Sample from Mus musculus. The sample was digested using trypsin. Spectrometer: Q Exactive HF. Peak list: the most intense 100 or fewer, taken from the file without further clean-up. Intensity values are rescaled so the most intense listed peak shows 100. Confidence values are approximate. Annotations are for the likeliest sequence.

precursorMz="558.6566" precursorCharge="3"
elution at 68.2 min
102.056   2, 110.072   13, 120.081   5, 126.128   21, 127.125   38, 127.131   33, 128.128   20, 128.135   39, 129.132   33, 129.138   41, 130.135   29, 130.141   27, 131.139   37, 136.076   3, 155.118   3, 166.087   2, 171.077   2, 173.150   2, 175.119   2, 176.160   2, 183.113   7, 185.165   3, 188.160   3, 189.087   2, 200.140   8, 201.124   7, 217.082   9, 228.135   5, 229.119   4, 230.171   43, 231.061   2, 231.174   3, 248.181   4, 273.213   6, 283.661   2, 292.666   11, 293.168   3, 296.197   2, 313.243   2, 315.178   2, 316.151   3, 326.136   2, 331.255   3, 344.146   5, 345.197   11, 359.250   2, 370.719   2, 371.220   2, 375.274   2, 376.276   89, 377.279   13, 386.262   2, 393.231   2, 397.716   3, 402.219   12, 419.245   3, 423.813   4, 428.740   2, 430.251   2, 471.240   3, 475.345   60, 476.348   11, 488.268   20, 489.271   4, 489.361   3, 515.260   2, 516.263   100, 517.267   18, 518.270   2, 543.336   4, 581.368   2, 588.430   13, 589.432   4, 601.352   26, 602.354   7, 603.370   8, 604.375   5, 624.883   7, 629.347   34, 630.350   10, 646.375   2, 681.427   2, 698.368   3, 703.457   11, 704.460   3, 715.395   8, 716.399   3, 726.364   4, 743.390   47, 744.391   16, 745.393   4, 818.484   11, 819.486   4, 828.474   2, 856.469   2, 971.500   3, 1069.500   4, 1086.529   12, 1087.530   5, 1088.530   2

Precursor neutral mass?
The expression (m/z − 1.00728) × 3 evaluates to 1672.948 Da.

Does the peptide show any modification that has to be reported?
Yes. Modification list: a TMT 6/10/11-plex tag on the N-terminus and a TMT 6/10/11-plex tag on K11.

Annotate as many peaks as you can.
376.276  y1 +K(tmt)
475.345  y2 +V
588.430  y3 +L
703.457  y4 +D
818.484  y5 +D
345.197  b1 +(tmt)-D
402.219  b2 +G
516.263  b3 +N
629.347  b4 +I
743.390  b5 +N
856.469  b6 +I
971.500  b7 +D
1086.529  b8 +D
359.250  y1-17
726.364  b5-17
1069.500  b8-17
488.268  a3
601.352  a4
715.395  a5
828.474  a6
200.140  int. NI-28
201.124  int. ID-28
228.135  int. NI
229.119  int. ID
231.061  int. DD
344.146  int. IDD
230.171  cleaved tag
126.128  reporter ion
127.125  reporter ion
127.131  reporter ion
128.128  reporter ion
128.135  reporter ion
129.132  reporter ion
129.138  reporter ion
130.135  reporter ion
130.141  reporter ion
131.139  reporter ion
231.174  cleaved tag isotope
377.279  y1 isotope
476.348  y2 isotope
489.271  a3 isotope
517.267  b3 isotope
518.270  b3 2nd isotope
589.432  y3 isotope
602.354  a4 isotope
630.350  b4 isotope
704.460  y4 isotope
716.399  a5 isotope
744.391  b5 isotope
745.393  b5 2nd isotope
819.486  y5 isotope
1087.530  b8 isotope
1088.530  b8 2nd isotope

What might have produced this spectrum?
{"(tmt)-DGNINIDDLVK(tmt)": 0.99}

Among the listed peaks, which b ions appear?
b1, b2, b3, b4, b5, b6, b7 and b8.

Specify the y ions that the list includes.
y1, y2, y3, y4 and y5.